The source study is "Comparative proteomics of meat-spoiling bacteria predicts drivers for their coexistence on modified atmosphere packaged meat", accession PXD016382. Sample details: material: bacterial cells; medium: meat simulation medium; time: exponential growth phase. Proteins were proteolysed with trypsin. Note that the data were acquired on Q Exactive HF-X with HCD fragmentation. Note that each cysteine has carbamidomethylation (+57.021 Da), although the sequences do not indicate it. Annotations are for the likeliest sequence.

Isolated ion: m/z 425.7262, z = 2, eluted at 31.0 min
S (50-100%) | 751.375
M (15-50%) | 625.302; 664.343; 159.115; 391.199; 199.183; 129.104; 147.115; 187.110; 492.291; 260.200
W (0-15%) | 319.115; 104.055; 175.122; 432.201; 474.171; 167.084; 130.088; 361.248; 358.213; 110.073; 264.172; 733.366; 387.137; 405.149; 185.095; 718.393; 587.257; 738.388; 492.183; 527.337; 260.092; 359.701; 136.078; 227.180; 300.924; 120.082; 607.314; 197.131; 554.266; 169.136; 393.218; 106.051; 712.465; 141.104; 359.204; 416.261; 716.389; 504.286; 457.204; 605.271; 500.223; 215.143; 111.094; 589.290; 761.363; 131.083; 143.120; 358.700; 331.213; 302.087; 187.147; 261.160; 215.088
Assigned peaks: {"y1": 147.12, "y2": 260.20, "y3": 361.25, "y4": 492.29, "y5": 607.31, "y6": 664.34, "y7": 751.38, "b2": 187.11, "y1-H2O": 129.10, "y1-NH3": 130.09, "y7-H2O": 733.37, "a2": 159.12, "int(TI-CO)": 187.15, "int(TI-H2O)": 197.13, "int(TI)": 215.14, "int(SGD)": 260.09, "int(GDMT)": 405.15, "immonium M": 104.06}
Best hit: VSGDMTIK
ID confidence: 99%
Elemental formula: C35H63N9O13S
Monoisotopic mass: 849.4266 Da
Mass error: +13.2 ppm
Explained intensity: 50%
Cleavages seen: 7 of 7
Species: Carnobacterium maltaromaticum